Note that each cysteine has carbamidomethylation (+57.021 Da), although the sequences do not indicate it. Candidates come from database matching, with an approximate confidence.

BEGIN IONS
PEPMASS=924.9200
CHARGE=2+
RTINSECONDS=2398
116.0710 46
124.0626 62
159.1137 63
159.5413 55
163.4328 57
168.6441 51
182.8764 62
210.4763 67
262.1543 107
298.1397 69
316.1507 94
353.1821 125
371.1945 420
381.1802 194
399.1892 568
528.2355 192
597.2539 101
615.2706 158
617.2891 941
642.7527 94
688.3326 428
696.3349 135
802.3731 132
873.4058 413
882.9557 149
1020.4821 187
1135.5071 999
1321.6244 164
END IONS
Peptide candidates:
  (pyro)-QTSVESVDFANAPEESR: 99%
Calculated mass: 1847.8174 Da
Precursor error: +4.4 ppm
Bonds covered: 10 of 16
Protein match: Serpin B3 (SERPINB3, P29508)
Residues: 128-144
Precursor neutral mass: 1847.825 Da
Assigned peaks: 262.1543 (y2+) | 298.1397 (int. APE) | 316.1507 (int. SVE) | 371.1945 (a4+) | 381.1802 (b4-H2O+) | 399.1892 (b4+) | 528.2355 (b5+) | 597.2539 (b6-H2O+) | 615.2706 (b6+) | 617.2891 (y5+) | 688.3326 (y6+) | 696.3349 (b7-H2O+) | 802.3731 (y7+) | 873.4058 (y8+) | 1020.4821 (y9+) | 1135.5071 (y10+) | 1321.6244 (y12+)

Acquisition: Taxon: Homo sapiens. Tandem mass spectra were obtained by HCD.